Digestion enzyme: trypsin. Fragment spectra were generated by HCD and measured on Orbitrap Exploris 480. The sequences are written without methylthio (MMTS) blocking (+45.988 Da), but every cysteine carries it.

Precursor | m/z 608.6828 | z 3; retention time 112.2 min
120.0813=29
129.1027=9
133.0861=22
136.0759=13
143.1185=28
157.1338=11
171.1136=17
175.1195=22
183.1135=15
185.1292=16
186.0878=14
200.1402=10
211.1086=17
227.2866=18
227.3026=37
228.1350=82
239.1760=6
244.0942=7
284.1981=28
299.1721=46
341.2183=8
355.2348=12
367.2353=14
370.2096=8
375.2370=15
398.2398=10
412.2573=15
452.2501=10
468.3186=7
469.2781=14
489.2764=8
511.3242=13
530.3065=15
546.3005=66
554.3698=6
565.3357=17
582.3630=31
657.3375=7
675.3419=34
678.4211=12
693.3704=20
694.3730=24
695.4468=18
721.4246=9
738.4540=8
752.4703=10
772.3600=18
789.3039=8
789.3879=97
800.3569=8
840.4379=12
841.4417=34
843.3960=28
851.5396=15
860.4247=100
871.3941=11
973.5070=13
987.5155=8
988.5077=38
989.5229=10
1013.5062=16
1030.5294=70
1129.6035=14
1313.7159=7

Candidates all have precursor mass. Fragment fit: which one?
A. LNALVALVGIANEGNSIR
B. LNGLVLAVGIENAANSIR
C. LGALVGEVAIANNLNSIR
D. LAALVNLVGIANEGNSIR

A
b and y ions that find a matching peak: 18 for A, 6 for B, 7 for C and 15 for D.

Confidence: very strong
Fragment assignments:
- y1, 175.1195
- y3, 375.2370
- y4, 489.2764
- y5, 546.3005
- y6, 675.3419
- y7, 789.3879
- y8, 860.4247
- y9, 973.5070
- y10, 1030.5294
- y11, 1129.6035
- y13, 1313.7159
- b2, 228.1350
- b3, 299.1721
- b4, 412.2573
- b5, 511.3242
- b6, 582.3630
- b7, 695.4468
- b9, 851.5396
- y6-H2O, 657.3375
- y7-NH3, 772.3600
- y8-NH3, 843.3960
- y10-NH3, 1013.5062
- b2-NH3, 211.1086
- b6-NH3, 565.3357
- b7-NH3, 678.4211
- a2, 200.1402
- a6, 554.3698
- int(VA-CO), 143.1185
- int(AL-CO), 157.1338
- int(VA), 171.1136
- int(AL), 185.1292
- int(NA), 186.0878
- int(NE), 244.0942
- int(ALV), 284.1981
- int(ALVG), 341.2183
- int(ALVA), 355.2348
- int(NALV), 398.2398